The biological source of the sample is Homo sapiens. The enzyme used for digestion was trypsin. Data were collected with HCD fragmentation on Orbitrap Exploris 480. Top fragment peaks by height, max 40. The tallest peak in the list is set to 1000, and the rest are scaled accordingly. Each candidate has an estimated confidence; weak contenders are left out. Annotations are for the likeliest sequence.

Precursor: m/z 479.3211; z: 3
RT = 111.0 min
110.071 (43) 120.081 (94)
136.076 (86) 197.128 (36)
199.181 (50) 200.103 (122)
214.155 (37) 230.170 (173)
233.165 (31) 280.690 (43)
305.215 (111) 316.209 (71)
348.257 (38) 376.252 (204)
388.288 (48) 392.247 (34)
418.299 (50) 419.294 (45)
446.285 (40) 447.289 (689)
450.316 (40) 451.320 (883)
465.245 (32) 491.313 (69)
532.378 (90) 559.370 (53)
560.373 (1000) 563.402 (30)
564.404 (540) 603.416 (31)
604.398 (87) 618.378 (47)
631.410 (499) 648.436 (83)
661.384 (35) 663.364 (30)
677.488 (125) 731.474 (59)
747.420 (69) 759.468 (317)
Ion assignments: 451.320 is y(1) +K[TMTpro], 564.404 is y(2) +L, 677.488 is y(3) +L, 376.252 is b(1) +[TMTpro]-A, 447.289 is b(2) +A, 560.373 is b(3) +L, 631.410 is b(4) +A, 759.468 is b(5) +Q, 348.257 is a(1), 419.294 is a(2), 532.378 is a(3), 603.416 is a(4), 731.474 is a(5), 200.103 is internal AQ, 305.215 is whole tag
Candidate peptides:
1. [TMTpro]-AALAQLLK[TMTpro] [firm]
Molecular formula: C54[13C]14H120N12[15N]4O16 | Matched intensity: 77% | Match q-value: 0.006 | Protein's organism: Homo sapiens | Observed mass: 1434.941 Da